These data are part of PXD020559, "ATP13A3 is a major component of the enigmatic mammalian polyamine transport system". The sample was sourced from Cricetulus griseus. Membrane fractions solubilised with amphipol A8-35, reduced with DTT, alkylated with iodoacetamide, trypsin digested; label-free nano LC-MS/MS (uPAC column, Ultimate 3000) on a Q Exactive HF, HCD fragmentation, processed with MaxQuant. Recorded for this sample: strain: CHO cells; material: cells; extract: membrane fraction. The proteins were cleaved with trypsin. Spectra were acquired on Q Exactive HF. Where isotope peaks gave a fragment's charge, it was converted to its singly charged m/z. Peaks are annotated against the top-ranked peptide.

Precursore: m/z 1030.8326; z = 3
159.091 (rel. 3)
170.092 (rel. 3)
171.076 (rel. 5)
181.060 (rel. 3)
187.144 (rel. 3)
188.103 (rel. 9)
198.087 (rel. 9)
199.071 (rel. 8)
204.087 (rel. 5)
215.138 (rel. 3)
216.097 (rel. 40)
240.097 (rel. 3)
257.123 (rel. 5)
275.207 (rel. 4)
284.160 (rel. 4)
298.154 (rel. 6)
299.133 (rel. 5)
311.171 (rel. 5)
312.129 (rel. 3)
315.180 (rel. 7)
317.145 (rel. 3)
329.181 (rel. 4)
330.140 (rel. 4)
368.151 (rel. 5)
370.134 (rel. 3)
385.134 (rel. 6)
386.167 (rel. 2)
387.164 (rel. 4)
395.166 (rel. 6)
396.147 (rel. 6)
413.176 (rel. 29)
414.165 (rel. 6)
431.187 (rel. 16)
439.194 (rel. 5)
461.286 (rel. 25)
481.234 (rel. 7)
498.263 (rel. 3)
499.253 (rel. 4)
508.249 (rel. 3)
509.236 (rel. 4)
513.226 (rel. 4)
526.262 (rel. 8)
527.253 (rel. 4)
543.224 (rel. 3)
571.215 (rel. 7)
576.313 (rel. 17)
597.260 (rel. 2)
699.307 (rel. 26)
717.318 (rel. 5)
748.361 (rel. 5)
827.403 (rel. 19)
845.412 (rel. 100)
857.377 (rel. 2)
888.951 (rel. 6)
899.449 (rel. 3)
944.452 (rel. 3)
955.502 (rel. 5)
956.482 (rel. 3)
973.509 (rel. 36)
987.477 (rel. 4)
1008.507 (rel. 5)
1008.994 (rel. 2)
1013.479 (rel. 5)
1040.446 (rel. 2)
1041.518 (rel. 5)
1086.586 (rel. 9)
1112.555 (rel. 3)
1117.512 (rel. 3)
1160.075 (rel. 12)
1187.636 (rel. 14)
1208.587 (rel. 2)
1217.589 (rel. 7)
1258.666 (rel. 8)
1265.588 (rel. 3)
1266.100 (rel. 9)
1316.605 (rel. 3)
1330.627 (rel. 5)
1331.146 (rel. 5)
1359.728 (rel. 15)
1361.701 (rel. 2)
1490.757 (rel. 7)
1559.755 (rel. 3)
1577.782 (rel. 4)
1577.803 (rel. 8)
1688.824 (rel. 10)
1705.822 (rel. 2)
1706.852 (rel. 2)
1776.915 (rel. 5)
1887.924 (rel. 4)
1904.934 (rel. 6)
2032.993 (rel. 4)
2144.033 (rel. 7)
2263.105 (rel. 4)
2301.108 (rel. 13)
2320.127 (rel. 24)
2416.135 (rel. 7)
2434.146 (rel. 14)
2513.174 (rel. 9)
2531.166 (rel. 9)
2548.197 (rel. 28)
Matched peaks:
* 159.091 = immonium W
* 187.144 = int(TI-28)
* 188.103 = a2
* 198.087 = b2-18
* 199.071 = b2-17
* 215.138 = int(TI)
* 216.097 = b2
* 257.123 = int(QQ)
* 275.207 = y2
* 299.133 = int(TNT-18)
* 311.171 = int(NTI-18)
* 312.129 = b3-18
* 315.180 = int(WK)
* 317.145 = int(TNT)
* 329.181 = int(NTI)
* 330.140 = b3
* 385.134 = int(PGDD)
* 387.164 = int(NNGT)
* 413.176 = b4-18
* 414.165 = b4-17
* 431.187 = b4
* 461.286 = y3
* 526.262 = b5-18
* 527.253 = b5-17
* 571.215 = int(PGDDW)
* 576.313 = y4
* 699.307 = int(PGDDWK)
* 748.361 = y6
* 827.403 = y7-18
* 845.412 = y7
* 888.951 = y16(2+)
* 944.452 = y17-17(2+)
* 955.502 = y8-18
* 956.482 = y8-17
* 973.509 = y8
* 1008.507 = y18-17(2+)
* 1086.586 = y9
* 1160.075 = y21(2+)
* 1187.636 = y10
* 1208.587 = y22-17(2+)
* 1258.666 = y11
* 1265.588 = y23-17(2+)
* 1359.728 = y12
* 1490.757 = y13
* 1577.803 = y14
* 1688.824 = y15-17
* 1776.915 = y16
* 1887.924 = y17-17
* 1904.934 = y17
* 2032.993 = y18
* 2144.033 = y19-17
* 2301.108 = y21-18
* 2416.135 = y22-17
Rank 1: NTNTINNGTQQQAQSMTATIKPGDDWKK 0.99
Mods: none
Theoretical neutral mass: 3089.4836 Da
Precursor error: -2.5 ppm
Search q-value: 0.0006
Species: Cricetulus griseus
Precursor neutral mass: 3089.476 Da
Residues the ladder does not order: N1-T2, I5-N7, G8-Q10, A13-Q14, G23-D24